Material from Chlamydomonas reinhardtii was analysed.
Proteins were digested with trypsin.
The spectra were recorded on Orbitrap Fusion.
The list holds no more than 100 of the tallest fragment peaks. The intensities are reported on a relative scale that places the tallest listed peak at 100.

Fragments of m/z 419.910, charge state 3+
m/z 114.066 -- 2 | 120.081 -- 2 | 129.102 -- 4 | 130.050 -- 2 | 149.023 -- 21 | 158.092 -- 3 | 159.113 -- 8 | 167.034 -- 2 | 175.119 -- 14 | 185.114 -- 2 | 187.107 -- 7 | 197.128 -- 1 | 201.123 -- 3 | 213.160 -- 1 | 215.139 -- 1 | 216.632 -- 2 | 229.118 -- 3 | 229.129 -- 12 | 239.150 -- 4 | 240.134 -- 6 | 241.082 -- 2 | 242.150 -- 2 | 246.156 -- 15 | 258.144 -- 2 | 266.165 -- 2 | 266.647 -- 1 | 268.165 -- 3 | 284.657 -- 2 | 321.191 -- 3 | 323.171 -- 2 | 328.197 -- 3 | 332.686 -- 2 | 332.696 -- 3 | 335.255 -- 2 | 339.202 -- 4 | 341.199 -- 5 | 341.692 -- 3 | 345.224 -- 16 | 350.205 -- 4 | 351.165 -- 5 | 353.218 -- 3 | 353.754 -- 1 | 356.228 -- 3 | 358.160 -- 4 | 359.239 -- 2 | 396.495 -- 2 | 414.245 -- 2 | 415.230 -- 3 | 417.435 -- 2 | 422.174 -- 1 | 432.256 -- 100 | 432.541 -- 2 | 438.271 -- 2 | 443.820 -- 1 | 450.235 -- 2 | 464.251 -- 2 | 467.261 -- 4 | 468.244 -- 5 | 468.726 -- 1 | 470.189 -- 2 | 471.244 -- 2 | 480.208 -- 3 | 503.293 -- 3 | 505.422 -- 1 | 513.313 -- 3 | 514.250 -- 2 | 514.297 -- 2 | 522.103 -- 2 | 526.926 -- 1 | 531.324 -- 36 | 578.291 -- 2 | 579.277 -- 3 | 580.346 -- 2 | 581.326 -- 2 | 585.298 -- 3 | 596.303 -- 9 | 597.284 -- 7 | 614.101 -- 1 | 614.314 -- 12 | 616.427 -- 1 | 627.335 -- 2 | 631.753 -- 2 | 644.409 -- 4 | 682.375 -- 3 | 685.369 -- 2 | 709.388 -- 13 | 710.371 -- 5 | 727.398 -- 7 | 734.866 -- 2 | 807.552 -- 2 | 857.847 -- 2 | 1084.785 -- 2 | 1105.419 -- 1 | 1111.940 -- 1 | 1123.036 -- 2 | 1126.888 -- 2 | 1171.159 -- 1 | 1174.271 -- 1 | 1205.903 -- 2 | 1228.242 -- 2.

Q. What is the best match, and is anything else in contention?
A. QKVEEIVSVAR
Reliability: near certain

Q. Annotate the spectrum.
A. [(120.08, "b2-H2O^2"), (158.09, "y1-NH3"), (159.11, "int(VS-CO)"), (175.12, "y1"), (187.11, "int(VS)"), (201.12, "int(VE-CO)"), (213.16, "int(IV)"), (216.63, "y4^2"), (229.12, "int(VE)"), (229.13, "y2-NH3"), (239.15, "b2-H2O"), (240.13, "b2-NH3"), (246.16, "y2"), (258.14, "int(SVA)"), (266.17, "y5^2"), (328.20, "y3-NH3"), (339.20, "b3-NH3"), (345.22, "y3"), (356.23, "b3"), (358.16, "int(VEE)"), (414.25, "y4-H2O"), (415.23, "y4-NH3"), (432.26, "y4"), (467.26, "b4-H2O"), (468.24, "b4-NH3"), (471.24, "int(VEEI)"), (513.31, "y5-H2O"), (514.30, "y5-NH3"), (531.32, "y5"), (596.30, "b5-H2O"), (597.28, "b5-NH3"), (614.31, "b5"), (644.41, "y6"), (709.39, "b6-H2O"), (710.37, "b6-NH3"), (727.40, "b6")]

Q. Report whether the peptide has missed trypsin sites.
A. 1 missed, following K2.

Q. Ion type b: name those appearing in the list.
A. b3, b5 and b6.

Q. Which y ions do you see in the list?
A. y1, y2, y3, y4, y5 and y6.

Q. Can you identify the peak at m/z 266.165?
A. m/z 266.165 is labelled y5^2, which refers to the last 5 residues (VSVAR), charge 2+.